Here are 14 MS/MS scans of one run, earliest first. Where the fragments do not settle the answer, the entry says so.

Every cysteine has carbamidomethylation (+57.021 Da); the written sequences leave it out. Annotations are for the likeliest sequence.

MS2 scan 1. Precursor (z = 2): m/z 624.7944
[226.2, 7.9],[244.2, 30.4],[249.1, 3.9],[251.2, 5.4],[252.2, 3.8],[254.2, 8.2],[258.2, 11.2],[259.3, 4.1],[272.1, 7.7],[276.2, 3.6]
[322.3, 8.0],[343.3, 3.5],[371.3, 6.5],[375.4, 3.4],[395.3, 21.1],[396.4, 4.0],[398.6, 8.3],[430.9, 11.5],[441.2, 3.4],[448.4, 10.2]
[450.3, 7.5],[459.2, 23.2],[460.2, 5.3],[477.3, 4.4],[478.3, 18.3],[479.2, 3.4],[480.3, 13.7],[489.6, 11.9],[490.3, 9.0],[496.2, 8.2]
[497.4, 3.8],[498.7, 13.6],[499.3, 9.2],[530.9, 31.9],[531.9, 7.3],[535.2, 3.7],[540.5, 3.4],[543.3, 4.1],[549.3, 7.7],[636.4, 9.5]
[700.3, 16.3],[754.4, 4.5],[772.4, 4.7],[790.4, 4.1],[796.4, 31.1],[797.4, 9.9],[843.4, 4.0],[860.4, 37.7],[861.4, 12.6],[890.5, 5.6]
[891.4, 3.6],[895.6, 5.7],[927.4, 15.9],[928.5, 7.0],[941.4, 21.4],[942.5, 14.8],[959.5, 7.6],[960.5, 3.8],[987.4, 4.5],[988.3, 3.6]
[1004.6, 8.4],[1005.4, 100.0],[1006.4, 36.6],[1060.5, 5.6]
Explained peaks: 272.1 (b3-H2O+), 322.3 (y2+), 371.3 (b4-H2O+), 430.9 (y6++), 441.2 (y3-H2O+), 459.2 (y3+), 460.2 (y3+ isotope), 480.3 (y7++), 530.9 (y8++), 549.3 (b5+), 700.3 (y5+), 772.4 (b7-H2O+), 790.4 (b7+), 843.4 (y6-NH3+), 860.4 (y6+), 861.4 (y6+ isotope), 927.4 (b8+), 928.5 (b8+ isotope), 959.5 (y7+), 960.5 (y7+ isotope), 1060.5 (y8+)
Rank 1: STTVCQLHM(ox)R
ID confidence: 0.99
PTMs: oxidation on M9 | Formula: C49H85N17O17S2 | Bonds covered: 6 of 9 | Residues whose order the peaks leave open: S1-T2, Q6-L7, M9-R10

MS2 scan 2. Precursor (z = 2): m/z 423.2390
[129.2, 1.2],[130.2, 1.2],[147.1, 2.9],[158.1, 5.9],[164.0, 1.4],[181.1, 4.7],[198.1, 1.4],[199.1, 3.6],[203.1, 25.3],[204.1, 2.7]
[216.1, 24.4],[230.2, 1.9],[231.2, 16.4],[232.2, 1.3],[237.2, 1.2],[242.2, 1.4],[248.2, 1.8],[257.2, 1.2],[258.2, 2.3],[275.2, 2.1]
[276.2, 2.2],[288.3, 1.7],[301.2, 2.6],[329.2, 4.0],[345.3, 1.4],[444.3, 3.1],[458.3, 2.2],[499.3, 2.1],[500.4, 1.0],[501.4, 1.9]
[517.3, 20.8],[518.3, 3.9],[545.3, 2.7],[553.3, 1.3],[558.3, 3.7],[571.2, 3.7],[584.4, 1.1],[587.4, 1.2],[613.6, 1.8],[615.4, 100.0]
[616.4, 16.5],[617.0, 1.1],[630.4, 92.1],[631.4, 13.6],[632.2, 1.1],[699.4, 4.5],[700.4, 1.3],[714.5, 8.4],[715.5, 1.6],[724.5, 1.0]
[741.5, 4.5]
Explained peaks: 147.1 (y1+), 199.1 (b2-NH3+), 216.1 (b2+), 258.2 (y2-NH3+), 275.2 (y2+), 301.2 (a3+), 329.2 (b3+), 458.3 (b4+), 499.3 (y4-H2O+), 517.3 (y4+), 518.3 (y4+ isotope), 630.4 (y5+), 631.4 (y5+ isotope), 699.4 (b6+), 700.4 (b6+ isotope), 741.5 (y6-NH3+)
Rank 1: SQIEIQK
ID confidence: 0.98
PTMs: none | Formula: C36H64N10O13 | Bonds covered: 5 of 6 | Protein match: Outer membrane protein (B9G79_11365, A0A1Z3N9G2) | Residues whose order the peaks leave open: S1-Q2

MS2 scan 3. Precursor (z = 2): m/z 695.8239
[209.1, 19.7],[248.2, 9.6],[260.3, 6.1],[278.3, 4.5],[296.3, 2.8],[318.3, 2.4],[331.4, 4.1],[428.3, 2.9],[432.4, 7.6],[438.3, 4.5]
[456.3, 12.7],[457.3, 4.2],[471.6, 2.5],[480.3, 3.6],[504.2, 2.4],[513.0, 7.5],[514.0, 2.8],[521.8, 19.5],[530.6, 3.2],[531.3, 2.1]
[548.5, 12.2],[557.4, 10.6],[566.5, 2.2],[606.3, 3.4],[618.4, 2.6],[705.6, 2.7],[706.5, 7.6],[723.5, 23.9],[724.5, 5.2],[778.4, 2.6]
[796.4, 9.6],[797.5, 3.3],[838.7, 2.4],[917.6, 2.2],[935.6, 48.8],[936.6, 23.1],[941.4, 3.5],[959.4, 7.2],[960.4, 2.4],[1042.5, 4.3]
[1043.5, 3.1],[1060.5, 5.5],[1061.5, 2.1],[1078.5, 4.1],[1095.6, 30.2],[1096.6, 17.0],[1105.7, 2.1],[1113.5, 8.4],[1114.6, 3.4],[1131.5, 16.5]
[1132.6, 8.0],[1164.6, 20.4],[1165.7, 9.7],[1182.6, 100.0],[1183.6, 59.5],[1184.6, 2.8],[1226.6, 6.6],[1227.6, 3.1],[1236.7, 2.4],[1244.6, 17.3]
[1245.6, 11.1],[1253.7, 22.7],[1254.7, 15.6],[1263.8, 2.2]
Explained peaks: 209.1 (b2+), 260.3 (y2+), 278.3 (b3-H2O+), 296.3 (b3+), 331.4 (y3+), 428.3 (a4+), 432.4 (y4+), 438.3 (b4-H2O+), 456.3 (b4+), 457.3 (b4+ isotope), 548.5 (y9++), 557.4 (b10-H2O++), 705.6 (y6-H2O+), 706.5 (y6-NH3+), 723.5 (y6+), 724.5 (y6+ isotope), 778.4 (b7-H2O+), 796.4 (b7+), 797.5 (b7+ isotope), 917.6 (y8-H2O+), 935.6 (y8+), 936.6 (y8+ isotope), 941.4 (b8-H2O+), 959.4 (b8+), 960.4 (b8+ isotope), 1042.5 (b9-H2O+), 1060.5 (b9+), 1061.5 (b9+ isotope), 1078.5 (y9-NH3+), 1095.6 (y9+), 1096.6 (y9+ isotope), 1113.5 (b10-H2O+), 1131.5 (b10+), 1132.6 (b10+ isotope), 1164.6 (y10-H2O+), 1165.7 (y10-H2O+ isotope), 1182.6 (y10+), 1183.6 (y10+ isotope), 1226.6 (b11-H2O+), 1236.7 (y11-NH3+), 1244.6 (b11+), 1245.6 (b11+ isotope), 1253.7 (y11+), 1254.7 (y11+ isotope)
Rank 1: HASCPDQYTALK
ID confidence: 0.99
PTMs: only the fixed ones | Formula: C59H91N17O20S | Bonds covered: 10 of 11 | Protein match: Uncharacterized protein (B9G79_06360, A0A1Z3N6Z0) | Residues whose order the peaks leave open: P5-D6

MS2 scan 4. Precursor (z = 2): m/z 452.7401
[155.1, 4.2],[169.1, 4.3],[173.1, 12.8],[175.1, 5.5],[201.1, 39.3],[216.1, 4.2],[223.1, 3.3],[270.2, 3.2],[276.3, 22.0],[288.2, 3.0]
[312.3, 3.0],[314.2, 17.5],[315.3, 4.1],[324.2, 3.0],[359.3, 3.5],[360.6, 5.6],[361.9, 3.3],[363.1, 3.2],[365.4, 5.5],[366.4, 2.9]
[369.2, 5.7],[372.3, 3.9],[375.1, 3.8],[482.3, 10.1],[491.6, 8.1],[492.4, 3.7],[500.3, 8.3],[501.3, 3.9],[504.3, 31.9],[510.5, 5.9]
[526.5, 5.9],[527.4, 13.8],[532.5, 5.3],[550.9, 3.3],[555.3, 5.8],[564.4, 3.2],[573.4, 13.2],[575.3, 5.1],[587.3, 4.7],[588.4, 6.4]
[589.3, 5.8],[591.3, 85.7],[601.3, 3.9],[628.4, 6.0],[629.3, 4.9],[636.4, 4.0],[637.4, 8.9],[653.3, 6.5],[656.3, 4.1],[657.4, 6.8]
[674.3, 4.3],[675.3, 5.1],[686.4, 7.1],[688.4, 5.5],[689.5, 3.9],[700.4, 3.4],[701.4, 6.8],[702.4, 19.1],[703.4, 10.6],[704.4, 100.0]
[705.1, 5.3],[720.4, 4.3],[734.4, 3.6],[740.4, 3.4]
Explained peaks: 173.1 (a2+), 175.1 (y1+), 201.1 (b2+), 276.3 (y2+), 314.2 (b3+), 482.3 (b5-H2O+), 500.3 (b5+), 504.3 (y4+), 591.3 (y5+), 629.3 (b6+), 686.4 (y6-H2O+), 702.4 (a7+), 704.4 (y6+)
Rank 1: AELSVETR
ID confidence: 0.99
PTMs: none | Formula: C37H65N11O15 | Bonds covered: 6 of 7 | Protein match: ABC transporter permease (B9G79_16605, A0A1Z3NC71) | Residues whose order the peaks leave open: A1-E2

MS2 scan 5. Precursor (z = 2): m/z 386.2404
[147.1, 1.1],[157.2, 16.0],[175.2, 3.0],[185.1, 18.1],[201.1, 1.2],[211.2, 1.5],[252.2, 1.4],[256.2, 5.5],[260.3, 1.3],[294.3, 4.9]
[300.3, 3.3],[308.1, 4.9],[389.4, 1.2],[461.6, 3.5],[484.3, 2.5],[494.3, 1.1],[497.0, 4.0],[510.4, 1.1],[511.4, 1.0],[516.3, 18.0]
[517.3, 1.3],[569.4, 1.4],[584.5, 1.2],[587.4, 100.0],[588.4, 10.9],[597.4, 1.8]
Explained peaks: 157.2 (a2+ or y1-H2O+), 175.2 (y1+), 185.1 (b2+), 256.2 (b3+), 294.3 (y5++), 484.3 (b5+), 516.3 (y4+), 517.3 (y4+ isotope), 587.4 (y5+), 588.4 (y5+ isotope), 597.4 (b6+)
Rank 1: ALAEVLR
ID confidence: 0.90
PTMs: none | Formula: C34H62N10O10 | Bonds covered: 4 of 6 | Residues whose order the peaks leave open: A1-L2, E4-V5

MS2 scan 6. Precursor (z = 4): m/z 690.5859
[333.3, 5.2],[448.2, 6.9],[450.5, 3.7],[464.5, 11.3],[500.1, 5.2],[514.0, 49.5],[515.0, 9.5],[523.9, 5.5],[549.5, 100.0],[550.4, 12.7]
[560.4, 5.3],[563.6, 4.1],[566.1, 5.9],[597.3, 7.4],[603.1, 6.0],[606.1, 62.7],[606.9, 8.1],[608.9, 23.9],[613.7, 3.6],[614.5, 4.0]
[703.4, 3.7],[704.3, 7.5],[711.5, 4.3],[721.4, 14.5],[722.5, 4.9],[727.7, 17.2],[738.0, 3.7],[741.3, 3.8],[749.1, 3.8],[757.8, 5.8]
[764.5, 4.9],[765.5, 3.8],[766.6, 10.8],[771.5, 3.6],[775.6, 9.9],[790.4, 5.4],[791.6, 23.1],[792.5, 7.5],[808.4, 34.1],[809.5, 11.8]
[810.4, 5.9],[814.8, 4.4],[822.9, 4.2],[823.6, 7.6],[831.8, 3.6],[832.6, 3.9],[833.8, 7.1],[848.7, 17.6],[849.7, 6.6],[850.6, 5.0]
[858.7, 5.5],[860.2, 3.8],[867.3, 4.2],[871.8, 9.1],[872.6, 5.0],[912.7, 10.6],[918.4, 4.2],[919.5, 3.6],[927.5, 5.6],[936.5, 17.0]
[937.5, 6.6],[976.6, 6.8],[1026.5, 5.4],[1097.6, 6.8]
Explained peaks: 333.3 (y3+), 448.2 (y4+), 464.5 (b7++), 514.0 (b8++), 549.5 (b9++ or y5+), 606.1 (b10++), 608.9 (b15+++), 703.4 (y7-H2O+), 711.5 (y13++), 721.4 (y7+), 722.5 (y7+ isotope), 727.7 (b12++), 764.5 (b6+), 766.6 (y14-H2O++), 775.6 (y14++), 790.4 (y8-H2O+), 791.6 (b13++), 808.4 (y8+), 809.5 (y8+ isotope), 848.7 (b14++), 871.8 (b23+++), 912.7 (b15++), 927.5 (b7+), 936.5 (y9+), 937.5 (y9+ isotope), 976.6 (b16++), 1026.5 (b8+)
Rank 1: IHREEVYVAIQDQNQQSATTDADK
ID confidence: 0.99
PTMs: none | Formula: C115H183N35O44 | Bonds covered: 14 of 23 | Protein match: Translational regulator CsrA (csrA, A0A1Z3NBQ1) | Residues whose order the peaks leave open: I1-V6, A9-I10, A18-T20, A22-D23

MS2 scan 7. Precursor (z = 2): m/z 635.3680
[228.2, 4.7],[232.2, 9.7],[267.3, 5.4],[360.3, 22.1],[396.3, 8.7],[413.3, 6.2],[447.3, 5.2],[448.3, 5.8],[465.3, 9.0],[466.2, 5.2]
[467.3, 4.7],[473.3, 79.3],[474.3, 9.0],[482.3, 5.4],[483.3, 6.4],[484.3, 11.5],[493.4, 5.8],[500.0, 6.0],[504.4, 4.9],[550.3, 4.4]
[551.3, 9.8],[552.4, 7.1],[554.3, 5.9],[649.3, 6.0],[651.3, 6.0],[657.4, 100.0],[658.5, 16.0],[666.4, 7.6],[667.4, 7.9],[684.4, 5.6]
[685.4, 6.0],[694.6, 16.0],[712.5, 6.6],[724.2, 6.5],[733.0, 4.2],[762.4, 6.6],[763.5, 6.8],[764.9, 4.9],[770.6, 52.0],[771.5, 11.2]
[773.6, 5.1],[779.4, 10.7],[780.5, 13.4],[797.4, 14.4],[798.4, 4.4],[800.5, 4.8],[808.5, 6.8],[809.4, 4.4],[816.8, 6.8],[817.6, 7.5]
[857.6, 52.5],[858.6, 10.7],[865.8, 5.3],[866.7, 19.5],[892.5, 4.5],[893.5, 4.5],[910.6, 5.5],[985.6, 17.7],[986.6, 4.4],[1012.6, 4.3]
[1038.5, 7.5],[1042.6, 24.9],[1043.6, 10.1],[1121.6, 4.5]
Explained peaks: 228.2 (b2+), 232.2 (y2+), 267.3 (b3-H2O+), 360.3 (y3+), 396.3 (b4-NH3+), 413.3 (b4+), 473.3 (y4+), 474.3 (y4+ isotope), 482.3 (b5-H2O+), 483.3 (b5-NH3+), 484.3 (y9-H2O++), 493.4 (y9++), 657.4 (y6+), 658.5 (y6+ isotope), 666.4 (b7-H2O+), 667.4 (b7-NH3+), 684.4 (b7+), 770.6 (y7+), 771.5 (y7+ isotope), 779.4 (b8-H2O+), 780.5 (b8-NH3+), 797.4 (b8+), 798.4 (b8+ isotope), 857.6 (y8+), 858.6 (y8+ isotope), 892.5 (b9-H2O+), 893.5 (b9-NH3+), 910.6 (b9+), 985.6 (y9+), 986.6 (y9+ isotope), 1038.5 (b10+), 1042.6 (y10+), 1043.6 (y10+ isotope)
Rank 1: INGQSIAILQGR
ID confidence: 0.99
PTMs: none | Formula: C54H96N18O17 | Bonds covered: 9 of 11 | Protein match: Purine nucleoside phosphorylase (B9G79_00440, A0A1Z3N3T5) | Residues whose order the peaks leave open: I1-N2, G11-R12

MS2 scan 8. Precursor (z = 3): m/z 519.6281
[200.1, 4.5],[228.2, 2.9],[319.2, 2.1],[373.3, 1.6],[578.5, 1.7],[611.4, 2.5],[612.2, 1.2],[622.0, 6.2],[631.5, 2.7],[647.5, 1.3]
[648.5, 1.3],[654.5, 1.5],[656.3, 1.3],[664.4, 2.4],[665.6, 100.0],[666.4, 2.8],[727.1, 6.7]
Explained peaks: 200.1 (a2+), 228.2 (b2+), 622.0 (y11++), 665.6 (y12++)
Rank 1: NISSLRPDDIVSIK
ID confidence: 0.60

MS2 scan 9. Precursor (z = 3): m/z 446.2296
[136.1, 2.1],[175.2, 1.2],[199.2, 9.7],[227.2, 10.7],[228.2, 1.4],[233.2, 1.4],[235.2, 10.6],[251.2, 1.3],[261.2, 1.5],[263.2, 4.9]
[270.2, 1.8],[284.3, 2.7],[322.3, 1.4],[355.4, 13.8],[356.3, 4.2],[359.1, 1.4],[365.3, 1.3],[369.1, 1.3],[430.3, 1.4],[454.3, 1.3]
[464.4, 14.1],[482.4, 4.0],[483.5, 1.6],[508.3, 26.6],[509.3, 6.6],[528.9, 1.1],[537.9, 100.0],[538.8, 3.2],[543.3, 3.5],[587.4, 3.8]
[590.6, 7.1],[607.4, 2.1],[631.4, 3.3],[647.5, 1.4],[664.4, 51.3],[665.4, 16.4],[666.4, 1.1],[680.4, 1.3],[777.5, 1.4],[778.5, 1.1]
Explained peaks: 235.2 (a2+), 263.2 (b2+), 464.4 (y7++), 508.3 (b8++), 537.9 (y8++), 587.4 (y9++)
Rank 1: YVFPEEHLFR
ID confidence: 0.95
PTMs: none | Formula: C65H89N15O16 | Bonds covered: 4 of 9 | Protein match: Putative transporter (Bd0489, Q6MQH8) | Residues whose order the peaks leave open: P4-L8, F9-R10

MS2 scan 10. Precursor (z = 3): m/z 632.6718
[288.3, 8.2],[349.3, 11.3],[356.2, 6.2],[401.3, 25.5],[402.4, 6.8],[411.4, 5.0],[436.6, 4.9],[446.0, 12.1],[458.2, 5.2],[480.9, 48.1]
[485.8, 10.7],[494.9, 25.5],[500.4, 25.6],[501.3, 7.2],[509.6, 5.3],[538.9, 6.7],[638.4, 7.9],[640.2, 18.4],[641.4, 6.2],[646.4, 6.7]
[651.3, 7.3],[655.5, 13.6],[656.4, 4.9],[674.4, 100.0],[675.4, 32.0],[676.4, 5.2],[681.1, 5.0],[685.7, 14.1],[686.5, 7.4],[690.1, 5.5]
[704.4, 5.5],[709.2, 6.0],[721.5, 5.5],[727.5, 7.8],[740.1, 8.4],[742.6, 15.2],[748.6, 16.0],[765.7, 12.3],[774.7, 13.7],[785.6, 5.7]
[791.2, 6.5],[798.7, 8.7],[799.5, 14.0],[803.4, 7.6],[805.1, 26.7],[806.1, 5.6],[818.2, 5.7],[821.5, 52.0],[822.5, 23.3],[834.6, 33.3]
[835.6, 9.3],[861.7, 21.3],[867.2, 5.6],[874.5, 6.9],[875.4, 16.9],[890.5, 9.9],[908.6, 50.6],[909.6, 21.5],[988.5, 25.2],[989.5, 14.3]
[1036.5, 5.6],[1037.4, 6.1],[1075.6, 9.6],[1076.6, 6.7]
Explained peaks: 288.3 (y2+), 349.3 (b3+), 401.3 (y3+), 402.4 (y3+ isotope), 411.4 (y7++), 485.8 (b10-H2O++), 494.9 (b10++), 500.4 (y4+), 501.3 (y4+ isotope), 655.5 (b13++), 674.4 (y6+), 675.4 (y6+ isotope), 704.4 (b6+), 748.6 (b15++), 774.7 (y15++), 803.4 (y7-H2O+), 805.1 (b16++), 818.2 (b8+), 821.5 (y7+), 822.5 (y7+ isotope), 861.7 (b17++), 867.2 (y17++), 875.4 (b9+), 890.5 (y8-H2O+), 908.6 (y8+), 909.6 (y8+ isotope), 988.5 (b10+), 989.5 (b10+ isotope), 1075.6 (b11+), 1076.6 (b11+ isotope)
Rank 1: YGKPEEGGGLSFSSVLIR
ID confidence: 0.99
PTMs: none | Formula: C85H134N22O27 | Bonds covered: 13 of 17 | Protein match: Cyclic nucleotide-binding domain-containing protein (Bd2098, Q6MLB6) | Residues whose order the peaks leave open: G2-K3, P4-E6

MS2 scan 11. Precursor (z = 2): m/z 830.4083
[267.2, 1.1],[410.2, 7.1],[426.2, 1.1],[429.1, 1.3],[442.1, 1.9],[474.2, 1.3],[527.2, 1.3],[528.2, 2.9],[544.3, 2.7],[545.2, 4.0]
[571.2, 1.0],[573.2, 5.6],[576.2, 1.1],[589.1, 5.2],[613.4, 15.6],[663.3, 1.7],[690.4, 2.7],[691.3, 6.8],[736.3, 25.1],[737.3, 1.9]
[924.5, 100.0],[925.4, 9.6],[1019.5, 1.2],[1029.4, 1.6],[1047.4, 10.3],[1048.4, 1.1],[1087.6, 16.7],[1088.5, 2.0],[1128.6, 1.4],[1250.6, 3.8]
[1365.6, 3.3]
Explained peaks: 410.2 (b3+), 544.3 (y10++), 545.2 (a4+), 573.2 (b4+), 613.4 (y6+), 736.3 (b5+), 737.3 (b5+ isotope), 924.5 (y9+), 925.4 (y9+ isotope), 1029.4 (b8-H2O+), 1047.4 (b8+), 1048.4 (b8+ isotope), 1087.6 (y10+), 1088.5 (y10+ isotope), 1250.6 (y11+), 1365.6 (y12+)
Rank 1: FFDYYPDVPANAIK
ID confidence: 0.90
PTMs: none | Formula: C81H110N16O22 | Bonds covered: 5 of 13 | Protein match: Uncharacterized protein (B9G79_08125, A0A1Z3N7T7) | Residues whose order the peaks leave open: P6-V8, P9-K14

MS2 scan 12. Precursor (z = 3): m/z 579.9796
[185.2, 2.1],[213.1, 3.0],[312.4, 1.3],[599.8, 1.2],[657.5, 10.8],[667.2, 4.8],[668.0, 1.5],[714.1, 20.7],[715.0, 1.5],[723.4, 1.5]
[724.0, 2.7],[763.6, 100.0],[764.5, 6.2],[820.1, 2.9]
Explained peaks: 185.2 (a2+), 213.1 (b2+), 657.5 (y10++), 714.1 (y11++), 763.6 (y12++), 820.1 (y13++)
Rank 1: VIVLDEVYDRFVDR
ID confidence: 0.90
PTMs: none | Formula: C79H124N20O24 | Bonds covered: 4 of 13 | Residues whose order the peaks leave open: D5-R14

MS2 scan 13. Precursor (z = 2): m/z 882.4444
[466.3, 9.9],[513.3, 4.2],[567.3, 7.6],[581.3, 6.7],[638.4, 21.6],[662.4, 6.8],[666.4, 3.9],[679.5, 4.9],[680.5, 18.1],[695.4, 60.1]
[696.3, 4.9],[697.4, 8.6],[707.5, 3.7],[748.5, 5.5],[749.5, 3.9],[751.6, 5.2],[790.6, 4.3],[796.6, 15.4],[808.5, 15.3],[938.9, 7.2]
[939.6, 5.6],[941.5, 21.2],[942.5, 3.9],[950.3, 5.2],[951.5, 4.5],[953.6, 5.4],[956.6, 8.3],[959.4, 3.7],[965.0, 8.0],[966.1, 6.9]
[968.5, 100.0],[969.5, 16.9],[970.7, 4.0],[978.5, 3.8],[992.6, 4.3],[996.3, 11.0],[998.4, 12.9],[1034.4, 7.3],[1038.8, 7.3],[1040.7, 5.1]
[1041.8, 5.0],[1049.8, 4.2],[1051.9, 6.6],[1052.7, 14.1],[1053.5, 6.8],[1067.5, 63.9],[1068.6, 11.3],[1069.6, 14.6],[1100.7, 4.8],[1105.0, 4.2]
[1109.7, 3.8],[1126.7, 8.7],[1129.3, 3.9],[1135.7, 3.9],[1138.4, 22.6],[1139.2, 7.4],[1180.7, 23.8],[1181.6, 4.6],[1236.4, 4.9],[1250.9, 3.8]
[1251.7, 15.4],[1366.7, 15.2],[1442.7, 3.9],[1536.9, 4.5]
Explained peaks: 466.3 (y4+), 513.3 (b5+), 567.3 (b6-NH3+), 581.3 (y5+), 638.4 (y6+), 679.5 (b7-H2O+), 680.5 (b7-NH3+), 695.4 (y7+), 696.3 (y7+ isotope), 697.4 (b7+), 796.6 (b8+), 808.5 (y8+), 939.6 (b9-NH3+), 956.6 (b9+), 968.5 (y9+), 969.5 (y9+ isotope), 1052.7 (b10-NH3+), 1067.5 (y10+), 1068.6 (y10+ isotope), 1069.6 (b10+), 1109.7 (b11-NH3+), 1126.7 (b11+), 1180.7 (y11+), 1181.6 (y11+ isotope), 1251.7 (y12+), 1366.7 (y13+), 1442.7 (b15+), 1536.9 (y15+)
Rank 1: NLGLDALVCIGGDGSFR
ID confidence: 0.70
Could also be: NLGIDALVCIGGDGSFR, 0.30

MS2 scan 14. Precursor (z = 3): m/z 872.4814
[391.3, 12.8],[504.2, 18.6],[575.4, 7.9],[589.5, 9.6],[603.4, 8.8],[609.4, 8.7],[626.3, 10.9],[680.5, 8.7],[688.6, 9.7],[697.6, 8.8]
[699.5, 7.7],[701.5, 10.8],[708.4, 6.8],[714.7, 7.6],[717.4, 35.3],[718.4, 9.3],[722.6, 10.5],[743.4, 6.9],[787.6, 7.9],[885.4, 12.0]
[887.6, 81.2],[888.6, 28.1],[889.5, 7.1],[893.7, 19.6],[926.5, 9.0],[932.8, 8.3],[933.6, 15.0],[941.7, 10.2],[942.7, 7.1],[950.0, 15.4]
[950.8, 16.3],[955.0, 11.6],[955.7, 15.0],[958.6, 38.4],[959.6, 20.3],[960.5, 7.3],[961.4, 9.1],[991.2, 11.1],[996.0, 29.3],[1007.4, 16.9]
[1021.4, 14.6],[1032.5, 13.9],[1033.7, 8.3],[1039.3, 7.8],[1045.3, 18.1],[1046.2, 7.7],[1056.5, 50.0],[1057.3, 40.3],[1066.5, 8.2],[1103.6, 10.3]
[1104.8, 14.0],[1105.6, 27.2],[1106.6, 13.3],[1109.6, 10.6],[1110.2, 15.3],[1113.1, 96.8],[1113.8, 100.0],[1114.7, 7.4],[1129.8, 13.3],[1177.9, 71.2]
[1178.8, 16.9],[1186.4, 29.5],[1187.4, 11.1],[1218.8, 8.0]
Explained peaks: 391.3 (y3+), 504.2 (y4+), 603.4 (y5+), 609.4 (b6-NH3+), 626.3 (b6+), 717.4 (y6+), 718.4 (y6+ isotope), 887.6 (y8+), 888.6 (y8+ isotope), 893.7 (b17++), 926.5 (b9+), 950.0 (b18++), 958.6 (y9+), 959.6 (y9+ isotope), 1007.4 (b19++), 1045.3 (y19++), 1056.5 (b20++), 1105.6 (y10+), 1106.6 (y10+ isotope), 1109.6 (y20++), 1113.1 (b21++), 1177.9 (b22++), 1218.8 (y11+)
Rank 1: IGNIEVANDKPFVLFAGLNVLESR
ID confidence: 0.99
PTMs: none | Formula: C119H191N31O35 | Bonds covered: 14 of 23 | Protein match: 2-dehydro-3-deoxyphosphooctonate aldolase (kdsA, P61653) | Residues whose order the peaks leave open: I1-I4, A7-D9, K10-V13, S23-R24

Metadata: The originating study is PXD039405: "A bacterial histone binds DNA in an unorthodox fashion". Whole cell extracts or sucrose-gradient fractions digested with LysC/trypsin (iST PreOmics kit); nano-LC C18 with DMSO/formic acid gradients; data-dependent positive mode on Q Exactive (HCD) or LTQ Orbitrap Velos (CID); MaxQuant label-free quantification. Sample conditions: organism: Bdellovibrio bacteriovorus; material: cells; extract: sucrose gradient top fraction (soluble cytosolic proteins); method: LTQ Orbitrap Velos, CID, 120 min stepped gradient. Protease used: trypsin. Acquired with CID fragmentation. Fragment tolerance: 0.5 m/z.